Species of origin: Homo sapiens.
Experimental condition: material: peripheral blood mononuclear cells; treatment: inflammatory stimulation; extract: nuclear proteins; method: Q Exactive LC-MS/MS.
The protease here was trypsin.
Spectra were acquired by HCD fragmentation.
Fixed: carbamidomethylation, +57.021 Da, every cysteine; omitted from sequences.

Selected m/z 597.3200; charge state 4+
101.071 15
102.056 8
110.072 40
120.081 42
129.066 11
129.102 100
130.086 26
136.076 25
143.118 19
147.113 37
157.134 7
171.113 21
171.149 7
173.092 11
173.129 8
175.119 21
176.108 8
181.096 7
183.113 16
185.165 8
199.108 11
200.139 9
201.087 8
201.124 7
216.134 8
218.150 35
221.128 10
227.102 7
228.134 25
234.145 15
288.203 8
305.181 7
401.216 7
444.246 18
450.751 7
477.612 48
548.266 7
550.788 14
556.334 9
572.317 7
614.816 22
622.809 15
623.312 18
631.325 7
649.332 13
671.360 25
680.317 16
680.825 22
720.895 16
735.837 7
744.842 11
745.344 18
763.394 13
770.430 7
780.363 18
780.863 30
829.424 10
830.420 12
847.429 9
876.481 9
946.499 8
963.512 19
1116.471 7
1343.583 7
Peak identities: y1 +K = 147.113; y2 +S = 234.145; y3 +A = 305.181; y5 +NE = 548.266; y7 +SK = 763.394; y8 +L = 876.481; y9 +S = 963.512; y10++ +H = 550.788; y12++ +GA = 614.816; y13++ +L = 671.360; y14++ +V = 720.895; y15++ +V = 770.430; b6 = 649.332; b8 +PT = 847.429; b9 +V = 946.499; y1-H2O = 129.102; y1-NH3 = 130.086; y2-H2O = 216.134; b6-H2O = 631.325; b8-H2O = 829.424; a2 = 221.128; KGQS internal = 401.216; Imm-Q = 101.071; Imm-E = 102.056; Imm-H = 110.072; Imm-F = 120.081
Matches:
1. FTKGQSPTVVLGAHSLSKNEASK, 90%
Chemical formula: C104H172N30O34
Error: -6.0 ppm
Matched intensity: 47%
Bond coverage: 13 of 22
Protein's organism: Homo sapiens
Stretches of unproven order: F1-S6, P7-T8, G12-A13, S17-K18, N19-E20